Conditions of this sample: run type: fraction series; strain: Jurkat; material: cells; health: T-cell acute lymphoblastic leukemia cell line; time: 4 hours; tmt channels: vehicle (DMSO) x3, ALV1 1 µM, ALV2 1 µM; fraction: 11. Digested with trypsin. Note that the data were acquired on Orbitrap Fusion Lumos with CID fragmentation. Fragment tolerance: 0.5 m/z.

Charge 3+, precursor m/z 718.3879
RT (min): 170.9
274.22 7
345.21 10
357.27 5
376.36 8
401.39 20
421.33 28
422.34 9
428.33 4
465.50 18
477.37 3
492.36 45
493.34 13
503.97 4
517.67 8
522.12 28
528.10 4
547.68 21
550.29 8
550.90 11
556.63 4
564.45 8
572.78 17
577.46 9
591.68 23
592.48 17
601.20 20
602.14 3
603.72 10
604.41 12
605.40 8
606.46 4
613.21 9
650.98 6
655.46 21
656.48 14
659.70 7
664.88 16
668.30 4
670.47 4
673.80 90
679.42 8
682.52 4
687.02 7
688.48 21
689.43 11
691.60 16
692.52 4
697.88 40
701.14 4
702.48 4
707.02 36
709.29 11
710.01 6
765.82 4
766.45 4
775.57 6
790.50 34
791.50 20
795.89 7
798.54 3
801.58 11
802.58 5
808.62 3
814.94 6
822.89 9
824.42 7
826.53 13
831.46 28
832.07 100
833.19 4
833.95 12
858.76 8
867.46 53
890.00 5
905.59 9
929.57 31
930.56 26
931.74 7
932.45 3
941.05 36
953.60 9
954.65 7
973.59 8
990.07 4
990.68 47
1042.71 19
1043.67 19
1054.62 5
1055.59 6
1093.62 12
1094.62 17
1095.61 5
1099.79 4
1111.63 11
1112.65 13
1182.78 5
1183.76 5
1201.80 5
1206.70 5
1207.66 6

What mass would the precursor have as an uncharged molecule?
2152.142 Da, calculated as (m/z − 1.00728) × 3.

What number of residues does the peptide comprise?
Its length is 17 residues.

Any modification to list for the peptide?
Yes. Modification(s): a TMT 6/10/11-plex tag on the N-terminus and oxidation on M15.

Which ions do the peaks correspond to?
274.22 (y2 +VR), 421.33 (y3 +M(+15.99)), 492.36 (y4 +A), 605.40 (y5 +I), 790.50 (y7 +AN), 953.60 (y8 +Y), 477.37 (y8²⁺), 1054.62 (y9 +T), 528.10 (y9²⁺), 1111.63 (y10 +G), 613.21 (y11²⁺ +I), 688.48 (b4), 801.58 (b5 +L), 929.57 (b6 +Q), 1042.71 (b7 +I), 1099.79 (b8 +G), 601.20 (b9²⁺ +T), 682.52 (b10²⁺ +Y), 831.46 (b13²⁺ +ANI), 867.46 (b14²⁺ +A), 990.07 (b16²⁺ +M(+15.99)V), 702.48 (y6-NH3), 1093.62 (y10-H2O), 1094.62 (y10-NH3), 1206.70 (y11-H2O), 1207.66 (y11-NH3), 670.47 (b4-H2O), 1182.78 (b9-H2O), 1183.76 (b9-NH3), 673.80 (b10-H2O²⁺), 422.34 (y3 isotope), 493.34 (y4 isotope), 606.46 (y5 isotope), 689.43 (b4 isotope), 791.50 (y7 isotope), 802.58 (b5 isotope), 954.65 (y8 isotope), 1095.61 (y10-NH3 isotope)

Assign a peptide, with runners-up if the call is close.
(+229.16)-SLEELQIGTYANIAM(+15.99)VR, 0.99

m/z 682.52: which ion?
The peak at m/z 682.52 comes from b10²⁺, that is, the first 10 residues (SLEELQIGTY), charge 2+.

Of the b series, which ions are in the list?
b4, b5, b6, b7, b8, b9, b10, b13, b14 and b16.

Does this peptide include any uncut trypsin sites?
Count: 0.

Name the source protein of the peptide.
5'-AMP-activated protein kinase subunit gamma-1 (PRKAG1, P54619), residues 192 to 208.